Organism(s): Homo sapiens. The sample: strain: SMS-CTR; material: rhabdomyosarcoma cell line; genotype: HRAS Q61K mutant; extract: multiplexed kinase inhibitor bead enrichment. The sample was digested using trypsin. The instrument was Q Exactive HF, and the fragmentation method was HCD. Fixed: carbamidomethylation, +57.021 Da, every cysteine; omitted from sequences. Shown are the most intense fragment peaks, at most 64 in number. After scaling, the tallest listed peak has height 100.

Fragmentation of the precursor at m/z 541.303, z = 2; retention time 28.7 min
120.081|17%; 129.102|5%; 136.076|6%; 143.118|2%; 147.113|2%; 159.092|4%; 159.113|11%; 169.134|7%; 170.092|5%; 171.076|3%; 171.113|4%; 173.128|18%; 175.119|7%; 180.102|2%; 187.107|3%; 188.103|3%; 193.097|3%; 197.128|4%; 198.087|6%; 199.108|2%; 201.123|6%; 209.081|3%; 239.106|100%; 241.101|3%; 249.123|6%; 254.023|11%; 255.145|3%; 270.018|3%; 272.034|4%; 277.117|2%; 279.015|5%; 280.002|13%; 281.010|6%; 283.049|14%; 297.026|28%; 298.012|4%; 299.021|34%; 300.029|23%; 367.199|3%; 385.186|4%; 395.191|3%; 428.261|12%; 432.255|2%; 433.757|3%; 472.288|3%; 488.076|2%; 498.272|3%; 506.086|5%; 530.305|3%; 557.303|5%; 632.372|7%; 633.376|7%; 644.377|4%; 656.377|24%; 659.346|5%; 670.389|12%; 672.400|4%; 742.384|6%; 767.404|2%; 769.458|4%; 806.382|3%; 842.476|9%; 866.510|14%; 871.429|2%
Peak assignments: 175.119 is y1 | 188.103 is a2 | 198.087 is b2-H2O | 395.191 is b4-NH3 | 428.261 is y4 | 433.757 is y8++ | 557.303 is y5 | 670.389 is y6 | 769.458 is y7 | 866.510 is y8
Match: QSPVLEPVGR 90%
Theoretical neutral mass: 1080.5928 Da
Share of listed intensity explained: 13%
Backbone bonds with an ion: 6 of 9
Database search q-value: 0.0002
Protein match: Ribosomal protein S6 kinase alpha-3 (RPS6KA3, P51812)
Cleavage: one end was not made by the enzyme
Residues the ladder does not order: Q1-S2, P7-G9